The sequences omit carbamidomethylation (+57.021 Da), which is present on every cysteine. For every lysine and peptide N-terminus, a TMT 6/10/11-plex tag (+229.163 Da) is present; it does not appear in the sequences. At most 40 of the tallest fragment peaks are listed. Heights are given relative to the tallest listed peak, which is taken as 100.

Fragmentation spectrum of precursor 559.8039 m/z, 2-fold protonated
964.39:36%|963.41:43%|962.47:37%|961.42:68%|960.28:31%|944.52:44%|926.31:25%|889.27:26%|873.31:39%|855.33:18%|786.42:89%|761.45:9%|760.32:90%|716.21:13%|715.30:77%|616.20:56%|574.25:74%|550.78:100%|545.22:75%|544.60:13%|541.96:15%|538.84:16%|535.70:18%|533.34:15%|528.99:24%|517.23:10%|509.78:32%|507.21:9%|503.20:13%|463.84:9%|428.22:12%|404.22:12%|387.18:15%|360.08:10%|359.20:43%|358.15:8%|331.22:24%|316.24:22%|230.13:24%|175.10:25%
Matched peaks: {"y1": 175.10, "a1": 331.22, "b1": 359.20, "b1 13C": 360.08, "y4-NH3": 387.18, "y4": 404.22, "y5": 503.20, "a3": 517.23, "b3": 545.22, "p-H2O++": 550.78, "y6": 574.25, "b4": 616.20, "b5": 715.30, "b5 13C": 716.21, "y8": 760.32, "y8 13C": 761.45, "b6": 786.42, "b7-H2O": 855.33, "b7": 873.31, "b8": 944.52}
Interpretation: EGEAVASAR 0.99
Modified residues: only the fixed ones | Chemical formula: C43[13C]4H80N13[15N]O17 | Precursor mass error: +0.2 ppm | Intensity explained: 63% | Cleavages seen: 7 of 8 | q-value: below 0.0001 | Observed mass: 1117.593 Da

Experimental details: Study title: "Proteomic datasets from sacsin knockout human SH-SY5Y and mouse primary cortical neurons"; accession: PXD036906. Species of origin: Mus musculus. Digestion was done with trypsin. Peptides were fragmented with CID. Fragment m/z values are accurate only to about 0.5.